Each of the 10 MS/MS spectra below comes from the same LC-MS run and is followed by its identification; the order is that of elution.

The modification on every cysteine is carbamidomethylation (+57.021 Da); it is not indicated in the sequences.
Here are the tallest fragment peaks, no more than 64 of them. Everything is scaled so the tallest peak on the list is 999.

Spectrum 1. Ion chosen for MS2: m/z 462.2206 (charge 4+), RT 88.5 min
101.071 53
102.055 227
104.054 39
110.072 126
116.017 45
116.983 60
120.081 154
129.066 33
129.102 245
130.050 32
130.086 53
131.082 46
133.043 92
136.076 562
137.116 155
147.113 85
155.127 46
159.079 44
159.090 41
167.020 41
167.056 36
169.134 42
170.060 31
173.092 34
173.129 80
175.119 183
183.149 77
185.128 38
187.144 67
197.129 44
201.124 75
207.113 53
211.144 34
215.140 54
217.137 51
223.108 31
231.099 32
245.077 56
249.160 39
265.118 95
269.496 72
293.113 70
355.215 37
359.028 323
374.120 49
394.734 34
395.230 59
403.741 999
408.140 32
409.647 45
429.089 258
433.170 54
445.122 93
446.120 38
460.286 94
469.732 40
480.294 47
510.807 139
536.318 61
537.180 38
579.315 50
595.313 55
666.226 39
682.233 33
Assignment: YEDEECTLPIAGRHR
Confidence: 99%
Mods: only the fixed ones
Chemical formula: C77H120N24O27S
Calculated monoisotopic mass: 1844.8475 Da
Mass error: +3.1 ppm
Intensity explained: 56%
Taxon: Homo sapiens
Peak labels:
101.071 53 internal AG-28
102.055 227 imm. E
104.054 39 unknown
110.072 126 imm. H
116.017 45 unknown
116.983 60 unknown
120.081 154 unknown
129.066 33 internal AG
129.102 245 unknown
130.050 32 unknown
130.086 53 unknown
131.082 46 unknown
133.043 92 imm. C(cam)
136.076 562 imm. Y
137.116 155 unknown
147.113 85 unknown
155.127 46 unknown
159.079 44 unknown
159.090 41 unknown
167.020 41 unknown
167.056 36 unknown
169.134 42 unknown
170.060 31 unknown
173.092 34 unknown
173.129 80 unknown
175.119 183 y1
183.149 77 internal LP-28
185.128 38 internal IA
187.144 67 internal TL-28
197.129 44 internal TL-18
201.124 75 unknown
207.113 53 unknown
211.144 34 internal LP
215.140 54 internal TL
217.137 51 unknown
223.108 31 unknown
231.099 32 unknown
245.077 56 internal ED
249.160 39 unknown
265.118 95 a2
269.496 72 y7^3
293.113 70 b2
355.215 37 y6^2
359.028 323 unknown
374.120 49 internal EDE
394.734 34 unknown
395.230 59 y7-17^2
403.741 999 y7^2
408.140 32 b3
409.647 45 unknown
429.089 258 unknown
433.170 54 unknown
445.122 93 unknown
446.120 38 unknown
460.286 94 y8^2
469.732 40 unknown
480.294 47 unknown
510.807 139 y9^2
536.318 61 unknown
537.180 38 b4
579.315 50 y5-17
595.313 55 unknown
666.226 39 b5
682.233 33 unknown

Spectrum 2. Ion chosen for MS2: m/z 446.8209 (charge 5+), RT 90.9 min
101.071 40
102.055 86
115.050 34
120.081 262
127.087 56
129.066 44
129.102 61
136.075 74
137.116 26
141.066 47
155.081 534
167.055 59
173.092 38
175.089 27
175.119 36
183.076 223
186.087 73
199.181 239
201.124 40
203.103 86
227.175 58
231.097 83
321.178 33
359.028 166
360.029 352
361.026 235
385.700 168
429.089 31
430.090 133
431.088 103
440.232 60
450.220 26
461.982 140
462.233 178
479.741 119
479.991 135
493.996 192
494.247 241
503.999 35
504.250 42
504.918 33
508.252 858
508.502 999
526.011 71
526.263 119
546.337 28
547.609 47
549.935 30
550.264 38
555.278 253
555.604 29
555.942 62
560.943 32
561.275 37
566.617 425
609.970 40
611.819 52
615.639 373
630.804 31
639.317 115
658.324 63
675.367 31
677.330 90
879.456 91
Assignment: EAGGAFGKREQAEEERYFR
Confidence: 99%
Mods: none
Chemical formula: C96H144N30O32
Calculated monoisotopic mass: 2229.0563 Da
Mass error: +5.3 ppm
Intensity explained: 26%
Taxon: Homo sapiens
Peak labels:
101.071 40 imm. Q
102.055 86 a1
115.050 34 unknown
120.081 262 imm. F
127.087 56 unknown
129.066 44 unknown
129.102 61 unknown
136.075 74 imm. Y
137.116 26 unknown
141.066 47 unknown
155.081 534 unknown
167.055 59 unknown
173.092 38 a2
175.089 27 unknown
175.119 36 y1
183.076 223 b2-18
186.087 73 internal AGG
199.181 239 unknown
201.124 40 unknown
203.103 86 unknown
227.175 58 unknown
231.097 83 unknown
321.178 33 y4^2
359.028 166 unknown
360.029 352 unknown
361.026 235 unknown
385.700 168 y5^2
429.089 31 unknown
430.090 133 unknown
431.088 103 unknown
440.232 60 unknown
450.220 26 y6^2
461.982 140 unknown
462.233 178 unknown
479.741 119 unknown
479.991 135 unknown
493.996 192 unknown
494.247 241 unknown
503.999 35 unknown
504.250 42 unknown
504.918 33 unknown
508.252 858 unknown
508.502 999 unknown
526.011 71 unknown
526.263 119 unknown
546.337 28 unknown
547.609 47 y12^3
549.935 30 unknown
550.264 38 y8^2
555.278 253 unknown
555.604 29 unknown
555.942 62 unknown
560.943 32 unknown
561.275 37 unknown
566.617 425 y13^3
609.970 40 unknown
611.819 52 unknown
615.639 373 y14^3
630.804 31 unknown
639.317 115 y15^3
658.324 63 y16^3
675.367 31 unknown
677.330 90 y17^3
879.456 91 unknown

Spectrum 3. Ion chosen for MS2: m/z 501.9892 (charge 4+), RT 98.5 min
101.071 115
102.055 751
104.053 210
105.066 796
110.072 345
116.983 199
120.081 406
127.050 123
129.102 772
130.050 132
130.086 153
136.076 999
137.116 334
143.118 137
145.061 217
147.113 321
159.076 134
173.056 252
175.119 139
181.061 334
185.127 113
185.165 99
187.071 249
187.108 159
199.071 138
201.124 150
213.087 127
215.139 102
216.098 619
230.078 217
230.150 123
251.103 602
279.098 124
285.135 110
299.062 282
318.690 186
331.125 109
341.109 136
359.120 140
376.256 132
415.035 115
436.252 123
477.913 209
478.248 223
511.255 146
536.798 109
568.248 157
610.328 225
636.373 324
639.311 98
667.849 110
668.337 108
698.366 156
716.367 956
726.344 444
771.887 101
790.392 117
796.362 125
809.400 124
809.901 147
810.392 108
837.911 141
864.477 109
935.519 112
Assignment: SQN[Deamidated]GGEPDFHAVEPYTKK
Confidence: 99%
Mods: deamidation on N3
Chemical formula: C88H129N23O31
Calculated monoisotopic mass: 2003.9225 Da
Mass error: +2.6 ppm
Intensity explained: 54%
Taxon: Homo sapiens
Peak labels:
101.071 115 imm. Q
102.055 751 imm. E
104.053 210 unknown
105.066 796 unknown
110.072 345 imm. H
116.983 199 unknown
120.081 406 imm. F
127.050 123 unknown
129.102 772 y1-18
130.050 132 unknown
130.086 153 y1-17
136.076 999 imm. Y
137.116 334 unknown
143.118 137 unknown
145.061 217 unknown
147.113 321 y1
159.076 134 unknown
173.056 252 unknown
175.119 139 unknown
181.061 334 unknown
185.127 113 unknown
185.165 99 unknown
187.071 249 unknown
187.108 159 unknown
199.071 138 b2-17
201.124 150 unknown
213.087 127 unknown
215.139 102 unknown
216.098 619 b2
230.078 217 internal N[Deamidated]GG
230.150 123 unknown
251.103 602 unknown
279.098 124 unknown
285.135 110 unknown
299.062 282 unknown
318.690 186 y5^2
331.125 109 b3
341.109 136 unknown
359.120 140 internal N[Deamidated]GGE
376.256 132 y3
415.035 115 unknown
436.252 123 unknown
477.913 209 y12^3
478.248 223 y12^3+i
511.255 146 unknown
536.798 109 y9^2
568.248 157 internal PDFHA
610.328 225 y10^2
636.373 324 y5
639.311 98 unknown
667.849 110 unknown
668.337 108 unknown
698.366 156 unknown
716.367 956 y12^2
726.344 444 unknown
771.887 101 y13-18^2
790.392 117 unknown
796.362 125 unknown
809.400 124 y14^2
809.901 147 y14^2+i
810.392 108 unknown
837.911 141 y15^2
864.477 109 y7
935.519 112 y8

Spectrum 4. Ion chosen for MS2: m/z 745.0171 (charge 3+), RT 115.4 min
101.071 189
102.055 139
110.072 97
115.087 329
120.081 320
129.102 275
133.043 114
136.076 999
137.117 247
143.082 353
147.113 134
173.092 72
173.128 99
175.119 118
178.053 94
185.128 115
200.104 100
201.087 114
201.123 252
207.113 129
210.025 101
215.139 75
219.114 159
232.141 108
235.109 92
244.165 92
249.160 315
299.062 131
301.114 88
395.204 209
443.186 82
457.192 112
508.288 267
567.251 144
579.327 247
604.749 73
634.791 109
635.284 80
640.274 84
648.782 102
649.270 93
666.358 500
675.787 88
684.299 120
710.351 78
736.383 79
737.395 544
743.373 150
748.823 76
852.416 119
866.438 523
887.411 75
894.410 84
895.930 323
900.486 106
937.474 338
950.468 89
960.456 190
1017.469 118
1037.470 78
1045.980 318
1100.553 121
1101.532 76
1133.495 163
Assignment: AAGNESFRN[Deamidated]GQYAEASALYGR
Confidence: 90%
Other possibilities: AAGNESFRNGQ[Deamidated]YAEASALYGR (confidence 10%)
Mods: deamidation on N9
Chemical formula: C95H141N29O34
Calculated monoisotopic mass: 2232.0196 Da
Mass error: +4.4 ppm
Intensity explained: 71%
Taxon: Homo sapiens
Peak labels under the best match:
101.071 189 imm. Q
102.055 139 imm. E
110.072 97 unknown
115.087 329 a2
120.081 320 imm. F
129.102 275 unknown
133.043 114 unknown
136.076 999 imm. Y
137.117 247 unknown
143.082 353 b2
147.113 134 unknown
173.092 72 internal AE-28
173.128 99 unknown
175.119 118 y1
178.053 94 unknown
185.128 115 internal AL
200.104 100 b3
201.087 114 internal AE
201.123 252 unknown
207.113 129 internal SF-28
210.025 101 unknown
215.139 75 unknown
219.114 159 unknown
232.141 108 y2
235.109 92 internal SF
244.165 92 unknown
249.160 315 unknown
299.062 131 unknown
301.114 88 internal GNE
395.204 209 y3
443.186 82 b5
457.192 112 unknown
508.288 267 y4
567.251 144 b11^2
579.327 247 y5
604.749 73 unknown
634.791 109 y12-17^2
635.284 80 unknown
640.274 84 b12-17^2
648.782 102 b12^2
649.270 93 unknown
666.358 500 y6
675.787 88 b13-17^2
684.299 120 b13^2
710.351 78 unknown
736.383 79 unknown
737.395 544 y7
743.373 150 unknown
748.823 76 b14^2
852.416 119 y15^2
866.438 523 y8
887.411 75 y16-17^2
894.410 84 unknown
895.930 323 y16^2
900.486 106 unknown
937.474 338 y9
950.468 89 unknown
960.456 190 y17^2
1017.469 118 y18^2
1037.470 78 y19-17^2
1045.980 318 y19^2
1100.553 121 unknown
1101.532 76 unknown
1133.495 163 b11

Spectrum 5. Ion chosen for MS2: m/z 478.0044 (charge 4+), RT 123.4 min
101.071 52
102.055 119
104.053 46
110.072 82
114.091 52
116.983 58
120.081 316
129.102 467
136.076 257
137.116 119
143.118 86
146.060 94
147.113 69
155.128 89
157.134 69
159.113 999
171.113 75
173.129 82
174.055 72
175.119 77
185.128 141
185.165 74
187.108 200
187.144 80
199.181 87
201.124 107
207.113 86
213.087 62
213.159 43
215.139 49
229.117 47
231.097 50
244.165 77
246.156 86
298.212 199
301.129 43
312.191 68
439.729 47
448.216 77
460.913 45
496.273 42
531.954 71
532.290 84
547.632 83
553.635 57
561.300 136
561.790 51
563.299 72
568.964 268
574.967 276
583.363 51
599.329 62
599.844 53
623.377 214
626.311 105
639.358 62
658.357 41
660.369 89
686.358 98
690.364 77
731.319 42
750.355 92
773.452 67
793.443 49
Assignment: SVETLKEMIKSGM[Oxidation]NVAR
Confidence: 99%
Mods: oxidation on M13
Chemical formula: C79H141N23O27S2
Calculated monoisotopic mass: 1907.9809 Da
Mass error: +4.0 ppm
Intensity explained: 36%
Taxon: Homo sapiens
Peak labels:
101.071 52 unknown
102.055 119 imm. E
104.053 46 imm. M
110.072 82 unknown
114.091 52 unknown
116.983 58 unknown
120.081 316 unknown
129.102 467 unknown
136.076 257 unknown
137.116 119 unknown
143.118 86 unknown
146.060 94 unknown
147.113 69 unknown
155.128 89 unknown
157.134 69 unknown
159.113 999 a2
171.113 75 unknown
173.129 82 unknown
174.055 72 unknown
175.119 77 y1
185.128 141 unknown
185.165 74 unknown
187.108 200 b2
187.144 80 unknown
199.181 87 unknown
201.124 107 unknown
207.113 86 unknown
213.087 62 unknown
213.159 43 unknown
215.139 49 unknown
229.117 47 unknown
231.097 50 unknown
244.165 77 unknown
246.156 86 y2
298.212 199 unknown
301.129 43 unknown
312.191 68 unknown
439.729 47 y8^2
448.216 77 unknown
460.913 45 unknown
496.273 42 y9^2
531.954 71 y14^3
532.290 84 y14^3+i
547.632 83 unknown
553.635 57 unknown
561.300 136 unknown
561.790 51 y10^2
563.299 72 unknown
568.964 268 unknown
574.967 276 y15^3
583.363 51 unknown
599.329 62 y6-64
599.844 53 unknown
623.377 214 unknown
626.311 105 y11^2
639.358 62 unknown
658.357 41 y12-64^2
660.369 89 unknown
686.358 98 y7-64
690.364 77 y12^2
731.319 42 unknown
750.355 92 y7
773.452 67 unknown
793.443 49 unknown

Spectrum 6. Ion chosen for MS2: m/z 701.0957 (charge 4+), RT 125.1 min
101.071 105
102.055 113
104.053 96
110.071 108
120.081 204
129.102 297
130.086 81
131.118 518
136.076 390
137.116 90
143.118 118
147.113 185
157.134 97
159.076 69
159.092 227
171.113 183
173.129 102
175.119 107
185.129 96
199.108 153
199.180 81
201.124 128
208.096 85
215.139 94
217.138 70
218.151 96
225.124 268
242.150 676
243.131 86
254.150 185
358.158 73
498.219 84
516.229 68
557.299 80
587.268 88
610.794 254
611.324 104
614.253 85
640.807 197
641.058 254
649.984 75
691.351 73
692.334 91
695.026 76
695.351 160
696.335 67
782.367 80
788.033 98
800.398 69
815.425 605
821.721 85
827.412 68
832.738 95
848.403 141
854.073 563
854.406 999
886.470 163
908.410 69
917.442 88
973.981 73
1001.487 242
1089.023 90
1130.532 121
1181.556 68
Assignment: LQPTWNDLGDKYNSM[Oxidation]EDAKVYVAK
Confidence: 90%
Mods: oxidation on M15
Chemical formula: C124H189N31O41S
Calculated monoisotopic mass: 2800.3378 Da
Mass error: +5.7 ppm
Intensity explained: 49%
Taxon: Homo sapiens
Peak labels:
101.071 105 imm. Q
102.055 113 imm. E
104.053 96 imm. M
110.071 108 unknown
120.081 204 unknown
129.102 297 y1-18
130.086 81 y1-17
131.118 518 unknown
136.076 390 imm. Y
137.116 90 unknown
143.118 118 unknown
147.113 185 y1
157.134 97 unknown
159.076 69 unknown
159.092 227 imm. W
171.113 183 unknown
173.129 102 unknown
175.119 107 unknown
185.129 96 unknown
199.108 153 unknown
199.180 81 unknown
201.124 128 y2-17
208.096 85 unknown
215.139 94 unknown
217.138 70 unknown
218.151 96 y2
225.124 268 b2-17
242.150 676 b2
243.131 86 unknown
254.150 185 unknown
358.158 73 unknown
498.219 84 unknown
516.229 68 unknown
557.299 80 unknown
587.268 88 unknown
610.794 254 unknown
611.324 104 unknown
614.253 85 internal PTWND
640.807 197 y22^4
641.058 254 y22^4+i
649.984 75 unknown
691.351 73 unknown
692.334 91 unknown
695.026 76 unknown
695.351 160 unknown
696.335 67 unknown
782.367 80 unknown
788.033 98 y20^3
800.398 69 unknown
815.425 605 unknown
821.721 85 y21^3
827.412 68 unknown
832.738 95 unknown
848.403 141 unknown
854.073 563 y22^3
854.406 999 y22^3+i
886.470 163 unknown
908.410 69 unknown
917.442 88 y16^2
973.981 73 y17^2
1001.487 242 unknown
1089.023 90 unknown
1130.532 121 unknown
1181.556 68 y20^2

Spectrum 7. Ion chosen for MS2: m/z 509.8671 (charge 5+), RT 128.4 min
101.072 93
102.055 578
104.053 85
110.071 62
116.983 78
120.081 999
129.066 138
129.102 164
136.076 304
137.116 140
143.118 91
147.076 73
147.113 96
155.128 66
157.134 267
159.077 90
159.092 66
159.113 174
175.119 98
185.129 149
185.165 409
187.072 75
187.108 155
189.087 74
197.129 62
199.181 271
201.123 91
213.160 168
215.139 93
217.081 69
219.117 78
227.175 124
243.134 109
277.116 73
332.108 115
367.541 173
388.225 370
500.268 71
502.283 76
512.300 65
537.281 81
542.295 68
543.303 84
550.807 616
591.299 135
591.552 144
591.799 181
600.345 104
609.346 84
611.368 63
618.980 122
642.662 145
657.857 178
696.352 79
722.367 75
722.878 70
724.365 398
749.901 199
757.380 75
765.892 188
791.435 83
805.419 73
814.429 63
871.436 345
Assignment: IVGELEQM[Oxidation]VSEDVPLDHRVHAR
Confidence: 90%
Mods: oxidation on M8
Chemical formula: C108H177N33O36S
Calculated monoisotopic mass: 2544.2755 Da
Mass error: +9.3 ppm
Intensity explained: 34%
Taxon: Homo sapiens
Peak labels:
101.072 93 imm. Q
102.055 578 imm. E
104.053 85 imm. M
110.071 62 imm. H
116.983 78 unknown
120.081 999 unknown
129.066 138 unknown
129.102 164 unknown
136.076 304 unknown
137.116 140 unknown
143.118 91 unknown
147.076 73 unknown
147.113 96 unknown
155.128 66 unknown
157.134 267 unknown
159.077 90 unknown
159.092 66 unknown
159.113 174 unknown
175.119 98 y1
185.129 149 unknown
185.165 409 a2
187.072 75 unknown
187.108 155 unknown
189.087 74 unknown
197.129 62 unknown
199.181 271 unknown
201.123 91 unknown
213.160 168 b2
215.139 93 unknown
217.081 69 unknown
219.117 78 unknown
227.175 124 unknown
243.134 109 unknown
277.116 73 unknown
332.108 115 internal SED
367.541 173 y9^3
388.225 370 y6^2
500.268 71 unknown
502.283 76 y8^2
512.300 65 unknown
537.281 81 unknown
542.295 68 y9-17^2
543.303 84 unknown
550.807 616 y9^2
591.299 135 unknown
591.552 144 unknown
591.799 181 unknown
600.345 104 y10^2
609.346 84 unknown
611.368 63 unknown
618.980 122 unknown
642.662 145 unknown
657.857 178 y11^2
696.352 79 unknown
722.367 75 unknown
722.878 70 unknown
724.365 398 unknown
749.901 199 unknown
757.380 75 y13-17^2
765.892 188 y13^2
791.435 83 unknown
805.419 73 unknown
814.429 63 unknown
871.436 345 unknown

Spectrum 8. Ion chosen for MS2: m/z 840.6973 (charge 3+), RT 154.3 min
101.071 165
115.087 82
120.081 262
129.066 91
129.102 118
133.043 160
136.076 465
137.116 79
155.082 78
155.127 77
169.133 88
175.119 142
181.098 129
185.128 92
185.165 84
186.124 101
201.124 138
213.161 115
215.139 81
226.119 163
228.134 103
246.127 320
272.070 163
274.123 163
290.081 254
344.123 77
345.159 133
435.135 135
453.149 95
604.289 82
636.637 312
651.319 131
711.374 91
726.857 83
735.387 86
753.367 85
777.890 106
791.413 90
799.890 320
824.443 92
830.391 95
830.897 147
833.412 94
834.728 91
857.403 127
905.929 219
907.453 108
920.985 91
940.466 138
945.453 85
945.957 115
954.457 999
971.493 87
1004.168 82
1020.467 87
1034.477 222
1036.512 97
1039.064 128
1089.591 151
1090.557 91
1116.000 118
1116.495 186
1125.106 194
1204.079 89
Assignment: ECYCPPDFPSALYCDSRNLR
Confidence: 90%
Mods: only the fixed ones
Chemical formula: C107H158N30O35S3
Calculated monoisotopic mass: 2519.0668 Da
Mass error: +1.3 ppm
Intensity explained: 43%
Taxon: Homo sapiens
Peak labels:
101.071 165 unknown
115.087 82 unknown
120.081 262 imm. F
129.066 91 unknown
129.102 118 unknown
133.043 160 imm. C(cam)
136.076 465 imm. Y
137.116 79 unknown
155.082 78 unknown
155.127 77 unknown
169.133 88 unknown
175.119 142 y1
181.098 129 unknown
185.128 92 unknown
185.165 84 unknown
186.124 101 unknown
201.124 138 unknown
213.161 115 unknown
215.139 81 unknown
226.119 163 unknown
228.134 103 unknown
246.127 320 unknown
272.070 163 b2-18
274.123 163 unknown
290.081 254 b2
344.123 77 unknown
345.159 133 unknown
435.135 135 b3-18
453.149 95 b3
604.289 82 unknown
636.637 312 unknown
651.319 131 unknown
711.374 91 unknown
726.857 83 unknown
735.387 86 unknown
753.367 85 unknown
777.890 106 unknown
791.413 90 unknown
799.890 320 y13^2
824.443 92 unknown
830.391 95 unknown
830.897 147 unknown
833.412 94 unknown
834.728 91 unknown
857.403 127 y14^2
905.929 219 y15^2
907.453 108 unknown
920.985 91 unknown
940.466 138 unknown
945.453 85 y16-18^2
945.957 115 y16-18^2+i
954.457 999 y16^2
971.493 87 unknown
1004.168 82 unknown
1020.467 87 unknown
1034.477 222 y17^2
1036.512 97 unknown
1039.064 128 unknown
1089.591 151 unknown
1090.557 91 unknown
1116.000 118 y18^2
1116.495 186 y18^2+i
1125.106 194 unknown
1204.079 89 unknown

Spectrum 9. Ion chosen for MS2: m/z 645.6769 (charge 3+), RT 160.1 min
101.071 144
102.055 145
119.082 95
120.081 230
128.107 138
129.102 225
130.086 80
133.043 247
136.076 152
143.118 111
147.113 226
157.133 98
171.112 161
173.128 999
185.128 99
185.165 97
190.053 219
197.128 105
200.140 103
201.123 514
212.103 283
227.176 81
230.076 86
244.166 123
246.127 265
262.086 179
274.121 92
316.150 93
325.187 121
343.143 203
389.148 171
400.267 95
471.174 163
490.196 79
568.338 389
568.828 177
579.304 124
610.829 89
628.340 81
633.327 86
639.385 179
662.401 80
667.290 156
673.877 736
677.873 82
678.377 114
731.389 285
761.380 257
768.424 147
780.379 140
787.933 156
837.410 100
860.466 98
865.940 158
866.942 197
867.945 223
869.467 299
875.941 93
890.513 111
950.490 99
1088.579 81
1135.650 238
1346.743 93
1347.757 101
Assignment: VTCIDPNPNFEKFLIK
Confidence: 90%
Mods: only the fixed ones
Chemical formula: C89H139N21O25S
Calculated monoisotopic mass: 1933.9972 Da
Mass error: +6.0 ppm
Intensity explained: 43%
Taxon: Homo sapiens
Peak labels:
101.071 144 unknown
102.055 145 imm. E
119.082 95 unknown
120.081 230 imm. F
128.107 138 unknown
129.102 225 y1-18
130.086 80 y1-17
133.043 247 imm. C(cam)
136.076 152 unknown
143.118 111 unknown
147.113 226 y1
157.133 98 unknown
171.112 161 unknown
173.128 999 a2
185.128 99 unknown
185.165 97 unknown
190.053 219 unknown
197.128 105 unknown
200.140 103 unknown
201.123 514 b2
212.103 283 unknown
227.176 81 unknown
230.076 86 unknown
244.166 123 unknown
246.127 265 unknown
262.086 179 unknown
274.121 92 unknown
316.150 93 unknown
325.187 121 unknown
343.143 203 b3-18
389.148 171 internal CID
400.267 95 unknown
471.174 163 unknown
490.196 79 internal TCID
568.338 389 unknown
568.828 177 unknown
579.304 124 unknown
610.829 89 unknown
628.340 81 unknown
633.327 86 unknown
639.385 179 unknown
662.401 80 unknown
667.290 156 unknown
673.877 736 y11^2
677.873 82 unknown
678.377 114 unknown
731.389 285 y12^2
761.380 257 unknown
768.424 147 unknown
780.379 140 unknown
787.933 156 y13^2
837.410 100 unknown
860.466 98 unknown
865.940 158 unknown
866.942 197 unknown
867.945 223 y14^2
869.467 299 unknown
875.941 93 unknown
890.513 111 unknown
950.490 99 unknown
1088.579 81 unknown
1135.650 238 y9
1346.743 93 y11
1347.757 101 y11+i

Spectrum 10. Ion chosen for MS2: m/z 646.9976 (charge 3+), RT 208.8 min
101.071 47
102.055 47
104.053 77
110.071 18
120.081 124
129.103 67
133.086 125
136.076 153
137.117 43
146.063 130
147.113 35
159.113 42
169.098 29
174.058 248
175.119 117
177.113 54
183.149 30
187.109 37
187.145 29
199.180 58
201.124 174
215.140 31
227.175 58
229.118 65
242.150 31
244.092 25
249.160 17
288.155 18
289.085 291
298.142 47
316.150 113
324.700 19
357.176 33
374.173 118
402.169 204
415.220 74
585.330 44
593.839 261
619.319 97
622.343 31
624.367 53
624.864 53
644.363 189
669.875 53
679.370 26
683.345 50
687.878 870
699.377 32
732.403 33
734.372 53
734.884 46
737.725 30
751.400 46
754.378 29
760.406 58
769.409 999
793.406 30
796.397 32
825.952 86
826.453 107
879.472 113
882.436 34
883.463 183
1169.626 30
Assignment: [Acetyl]-MDLYSTPAAALDRFVAR
Confidence: 99%
Mods: acetylation on the N-terminus
Chemical formula: C86H135N23O26S
Calculated monoisotopic mass: 1937.9669 Da
Mass error: +2.1 ppm
Intensity explained: 71%
Taxon: Homo sapiens
Peak labels:
101.071 47 unknown
102.055 47 unknown
104.053 77 imm. M
110.071 18 unknown
120.081 124 imm. F
129.103 67 unknown
133.086 125 unknown
136.076 153 imm. Y
137.117 43 unknown
146.063 130 a1
147.113 35 unknown
159.113 42 unknown
169.098 29 internal PA
174.058 248 b1
175.119 117 y1
177.113 54 unknown
183.149 30 unknown
187.109 37 unknown
187.145 29 unknown
199.180 58 unknown
201.124 174 internal DL-28
215.140 31 unknown
227.175 58 unknown
229.118 65 internal DL
242.150 31 unknown
244.092 25 unknown
249.160 17 unknown
288.155 18 unknown
289.085 291 b2
298.142 47 unknown
316.150 113 unknown
324.700 19 y5^2
357.176 33 internal STPA
374.173 118 a3
402.169 204 b3
415.220 74 unknown
585.330 44 y11-17^2
593.839 261 y11^2
619.319 97 unknown
622.343 31 unknown
624.367 53 unknown
624.864 53 unknown
644.363 189 y12^2
669.875 53 unknown
679.370 26 y13-17^2
683.345 50 unknown
687.878 870 y13^2
699.377 32 unknown
732.403 33 unknown
734.372 53 unknown
734.884 46 unknown
737.725 30 unknown
751.400 46 unknown
754.378 29 unknown
760.406 58 y14-18^2
769.409 999 y14^2
793.406 30 unknown
796.397 32 unknown
825.952 86 y15^2
826.453 107 y15^2+i
879.472 113 unknown
882.436 34 unknown
883.463 183 y16^2
1169.626 30 unknown

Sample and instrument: Source organism: Homo sapiens. Digestion was done with trypsin. Peptides were fragmented with HCD.